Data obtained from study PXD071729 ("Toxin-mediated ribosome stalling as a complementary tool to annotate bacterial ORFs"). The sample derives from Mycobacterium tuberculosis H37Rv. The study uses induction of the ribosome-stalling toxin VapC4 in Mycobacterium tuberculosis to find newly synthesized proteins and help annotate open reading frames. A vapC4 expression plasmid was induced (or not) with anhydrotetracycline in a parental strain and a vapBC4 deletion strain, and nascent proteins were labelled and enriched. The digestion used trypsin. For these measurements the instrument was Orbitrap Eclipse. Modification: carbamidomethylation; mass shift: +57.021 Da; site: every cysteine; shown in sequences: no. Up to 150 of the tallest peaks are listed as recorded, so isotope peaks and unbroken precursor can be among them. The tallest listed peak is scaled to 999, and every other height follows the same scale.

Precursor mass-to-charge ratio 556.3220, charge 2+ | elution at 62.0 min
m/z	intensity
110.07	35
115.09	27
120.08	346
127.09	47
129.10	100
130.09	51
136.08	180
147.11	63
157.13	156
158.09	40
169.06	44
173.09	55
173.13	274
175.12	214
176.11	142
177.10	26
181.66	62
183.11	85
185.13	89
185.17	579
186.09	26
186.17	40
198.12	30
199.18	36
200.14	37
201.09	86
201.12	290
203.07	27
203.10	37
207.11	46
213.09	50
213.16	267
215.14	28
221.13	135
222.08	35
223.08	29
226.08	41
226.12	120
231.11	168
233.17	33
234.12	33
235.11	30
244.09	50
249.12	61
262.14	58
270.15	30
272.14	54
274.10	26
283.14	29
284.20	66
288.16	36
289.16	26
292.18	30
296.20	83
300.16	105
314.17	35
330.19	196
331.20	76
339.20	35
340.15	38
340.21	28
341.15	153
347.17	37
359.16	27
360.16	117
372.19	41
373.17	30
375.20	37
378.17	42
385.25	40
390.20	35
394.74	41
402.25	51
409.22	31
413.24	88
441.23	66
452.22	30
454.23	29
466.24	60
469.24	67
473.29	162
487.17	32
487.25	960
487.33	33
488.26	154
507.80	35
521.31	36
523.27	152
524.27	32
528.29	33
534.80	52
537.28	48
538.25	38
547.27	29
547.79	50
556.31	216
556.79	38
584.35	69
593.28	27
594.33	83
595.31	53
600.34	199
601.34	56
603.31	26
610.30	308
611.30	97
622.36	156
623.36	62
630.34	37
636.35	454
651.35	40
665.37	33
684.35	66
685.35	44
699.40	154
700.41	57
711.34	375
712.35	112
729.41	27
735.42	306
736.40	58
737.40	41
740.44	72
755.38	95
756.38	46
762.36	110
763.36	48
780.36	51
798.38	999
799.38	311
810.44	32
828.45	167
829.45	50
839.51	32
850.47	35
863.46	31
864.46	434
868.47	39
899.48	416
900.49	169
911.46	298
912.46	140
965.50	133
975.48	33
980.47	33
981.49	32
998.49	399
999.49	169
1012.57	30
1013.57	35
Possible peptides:
#1 VLAEVLPQDK | very strong, 99%
Precursor error: +0.9 ppm
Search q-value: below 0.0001
Source protein: Probable copper-exporting P-type ATPase V (ctpV, P9WPS3)
Position in protein: 632-641
Ion assignments:
129.10 y1-18
130.09 y1-17
147.11 y1
185.17 a2
186.17 a2+i
213.16 b2
262.14 y2
284.20 b3
300.16 int. AEV
314.17 int. LAE
339.20 int. LPQ
341.15 int. PQD
372.19 y3-18
373.17 y3-17
390.20 y3
413.24 b4
454.23 int. LPQD
469.24 y4-18
487.25 y4
488.26 y4+i
600.34 y5
601.34 y5+i
699.40 y6
700.41 y6+i
810.44 y7-18
828.45 y7
829.45 y7+i
899.48 y8
900.49 y8+i
1012.57 y9
1013.57 y9+i
Further peaks fit a co-eluting peptide: ISISTSGGSFR/2 at m/z 556.29, with y1 175.12, b2 201.12, y3 409.22, y4 466.24, y5 523.27, y6 610.30, y7 711.34, y8 798.38, y9 911.46, y10 998.49